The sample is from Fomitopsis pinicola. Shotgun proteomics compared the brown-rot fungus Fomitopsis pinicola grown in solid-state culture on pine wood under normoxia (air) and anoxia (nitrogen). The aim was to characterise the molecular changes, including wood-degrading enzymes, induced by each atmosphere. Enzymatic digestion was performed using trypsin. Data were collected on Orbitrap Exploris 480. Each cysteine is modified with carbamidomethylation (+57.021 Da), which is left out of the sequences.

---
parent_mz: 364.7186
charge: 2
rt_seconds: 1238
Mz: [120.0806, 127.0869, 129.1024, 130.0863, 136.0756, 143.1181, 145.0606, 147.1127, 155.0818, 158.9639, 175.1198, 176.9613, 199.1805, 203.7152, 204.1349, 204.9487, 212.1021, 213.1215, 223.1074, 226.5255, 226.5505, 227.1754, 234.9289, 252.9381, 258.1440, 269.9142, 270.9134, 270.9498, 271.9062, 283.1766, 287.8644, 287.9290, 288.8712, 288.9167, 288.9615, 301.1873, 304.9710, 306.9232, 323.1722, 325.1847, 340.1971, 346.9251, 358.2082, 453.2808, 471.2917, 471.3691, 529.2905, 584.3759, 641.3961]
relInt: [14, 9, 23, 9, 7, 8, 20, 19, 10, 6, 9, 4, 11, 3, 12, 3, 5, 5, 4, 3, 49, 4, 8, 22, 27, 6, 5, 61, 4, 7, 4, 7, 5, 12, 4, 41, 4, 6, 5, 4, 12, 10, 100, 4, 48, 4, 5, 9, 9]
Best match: SGLIGPGK
Reliability: 99%
Modified residues: none; Calculated mass: 727.4228 Da; Cleavages seen: 7 of 7; Protein: NAD-binding protein (FOMPIDRAFT_156769, S8FB58); Location: 208-215; Residues the ladder does not order: none
Marked peaks: 127.0869 int. GP-CO; 129.1024 y1-H2O; 130.0863 y1-NH3; 145.0606 b2; 147.1127 y1; 155.0818 int. GP; 199.1805 int. LI-CO; 204.1349 y2; 212.1021 int. GPG; 227.1754 int. LI; 258.1440 b3; 283.1766 y3-H2O; 301.1873 y3; 325.1847 int. IGPG; 340.1971 y4-H2O; 358.2082 y4; 471.2917 y5; 584.3759 y6; 641.3961 y7